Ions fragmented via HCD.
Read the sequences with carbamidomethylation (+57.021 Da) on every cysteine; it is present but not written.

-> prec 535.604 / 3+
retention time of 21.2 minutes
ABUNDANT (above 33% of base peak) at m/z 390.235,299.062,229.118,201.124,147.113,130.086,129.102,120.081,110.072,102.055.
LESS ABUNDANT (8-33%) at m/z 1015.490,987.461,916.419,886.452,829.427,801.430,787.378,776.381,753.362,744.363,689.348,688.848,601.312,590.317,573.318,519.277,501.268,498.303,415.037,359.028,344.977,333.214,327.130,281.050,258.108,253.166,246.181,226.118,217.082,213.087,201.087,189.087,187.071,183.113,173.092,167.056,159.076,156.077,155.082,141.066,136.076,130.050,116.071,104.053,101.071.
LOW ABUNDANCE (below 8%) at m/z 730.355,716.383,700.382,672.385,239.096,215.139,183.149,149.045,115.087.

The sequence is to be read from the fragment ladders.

A precursor at m/z 535.604 with charge 3+ means a neutral mass of 1603.790 Da.

y ions: C-terminus first, starting mass water plus a proton (19.018):
y1 147.113: +128.095 = K
y2 246.181: +99.068 = V
y3 333.214: +87.033 = S
y4 390.235: +57.021 = G
y5 519.277: +129.042 = E
y6 590.317: +71.040 = A
y ion 776.381: +186.064 = a gap that fits W, or A + D, or E + G (order open)
What is left from the last y ion to MH+: 828.42 = an unassigned stretch

For the b series, read from the N-terminus and start from a proton (1.007):
b2 229.118: +228.111 = a gap that fits D + L/I, or E + V, or M + P (order open)
b4 498.303: +269.185 = a gap that fits L/I + R (order open)
b6 700.382: +202.079 = a gap that fits A + M, or T + T (order open)
b7 829.427: +129.045 = E
b8 886.452: +57.025 = G
b9 1015.490: +129.038 = E

Sequence with mass gaps: [228.111][269.185][202.079]EGEAEGSVK.

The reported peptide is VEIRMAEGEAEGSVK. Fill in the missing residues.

228.111: VE, 228.111 by calculation
269.185: IR, 269.185 by calculation
202.079: MA, 202.078 by calculation
Its calculated mass is 1603.788 Da, and the precursor gives 1603.790.

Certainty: 99%
Fragment matches:
102.055 Imm-E
104.053 Imm-M
129.102 y1-H2O
130.086 y1-NH3
147.113 y1
201.124 a2
229.118 b2
246.181 y2
258.108 AEG internal
333.214 y3
390.235 y4
498.303 b4
501.268 y5-H2O
519.277 y5
590.317 y6
672.385 a6
688.848 y13²⁺
689.348 y13²⁺ 13C
700.382 b6
744.363 y14-H2O²⁺
753.362 y14²⁺
776.381 y8
801.430 a7
829.427 b7
886.452 b8
1015.490 b9